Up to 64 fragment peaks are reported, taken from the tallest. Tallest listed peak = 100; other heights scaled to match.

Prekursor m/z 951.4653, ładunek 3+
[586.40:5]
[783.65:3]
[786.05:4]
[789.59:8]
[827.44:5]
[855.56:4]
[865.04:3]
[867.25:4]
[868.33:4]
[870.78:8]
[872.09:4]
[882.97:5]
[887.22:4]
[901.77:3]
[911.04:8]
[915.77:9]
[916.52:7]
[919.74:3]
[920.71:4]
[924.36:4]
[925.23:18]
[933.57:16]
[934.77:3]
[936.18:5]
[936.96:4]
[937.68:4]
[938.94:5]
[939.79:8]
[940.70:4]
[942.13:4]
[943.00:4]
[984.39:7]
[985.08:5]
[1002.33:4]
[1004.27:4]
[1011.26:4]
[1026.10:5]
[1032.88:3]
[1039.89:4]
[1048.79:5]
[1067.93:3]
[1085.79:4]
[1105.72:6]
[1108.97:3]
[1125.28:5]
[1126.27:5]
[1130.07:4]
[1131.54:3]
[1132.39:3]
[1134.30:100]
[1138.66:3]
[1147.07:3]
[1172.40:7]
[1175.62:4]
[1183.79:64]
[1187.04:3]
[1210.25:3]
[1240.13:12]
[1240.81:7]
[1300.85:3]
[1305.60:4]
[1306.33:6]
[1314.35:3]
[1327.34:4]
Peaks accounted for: 911.04: y16++, 1134.30: y20++, 1183.79: y21++, 1240.13: y22++, 870.78: y23+++, 586.40: b5
Proposed peptide: ELMIVGNQFSYEDFAPHGISVLEEK
Confidence in the match: confident
Modifications: none | Theoretical neutral mass: 2851.3738 Da | Backbone bonds with an ion: 5 of 24 | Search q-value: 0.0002

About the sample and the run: Organism(s): Magallana gigas. Recorded for this sample: material: gill mitochondria; extract: phosphoprotein-enriched mitochondrial proteins. Proteins were subjected to digestion with trypsin. How were the ions fragmented? By CID. The fragment scans are low resolution (about ±0.5 m/z).